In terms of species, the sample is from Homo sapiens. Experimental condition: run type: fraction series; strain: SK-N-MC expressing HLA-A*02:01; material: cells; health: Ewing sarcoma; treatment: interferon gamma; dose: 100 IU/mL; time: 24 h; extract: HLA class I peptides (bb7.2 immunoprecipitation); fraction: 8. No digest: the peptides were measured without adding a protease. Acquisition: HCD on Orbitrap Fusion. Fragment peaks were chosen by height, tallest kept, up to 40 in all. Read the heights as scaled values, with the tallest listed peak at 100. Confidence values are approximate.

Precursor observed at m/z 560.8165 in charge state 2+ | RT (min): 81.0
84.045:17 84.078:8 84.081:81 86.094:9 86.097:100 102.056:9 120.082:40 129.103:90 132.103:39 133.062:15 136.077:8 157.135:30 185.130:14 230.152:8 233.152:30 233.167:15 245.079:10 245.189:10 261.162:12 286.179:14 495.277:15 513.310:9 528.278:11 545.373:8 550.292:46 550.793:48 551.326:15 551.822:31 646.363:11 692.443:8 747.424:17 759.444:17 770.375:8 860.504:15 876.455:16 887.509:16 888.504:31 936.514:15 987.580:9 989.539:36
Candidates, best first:
1) ALDEFATKLI: secure, 99%
Modifications: none | Molecular formula: C52H85N11O16 | Theoretical neutral mass: 1119.6176 Da | Mass error: +0.8 ppm | Matched intensity: 50% | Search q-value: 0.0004 | Protein: Spectrin alpha chain, non-erythrocytic 1 (SPTAN1, Q13813) | Taxon: Homo sapiens | Observed mass: 1119.618 Da | Residues whose order the peaks leave open: A1-L2, D3-E4, A6-K8
What each peak is: 132.103: y1; 245.189: y2; 545.373: y5; 692.443: y6; 936.514: y8; 185.130: b2; 876.455: b8; 989.539: b9; 495.277: b9++; 157.135: a2; 551.822: p-H2O++; 84.045: immonium E-H2O; 84.081: immonium K-NH3; 86.097: immonium L/I; 102.056: immonium E; 120.082: immonium F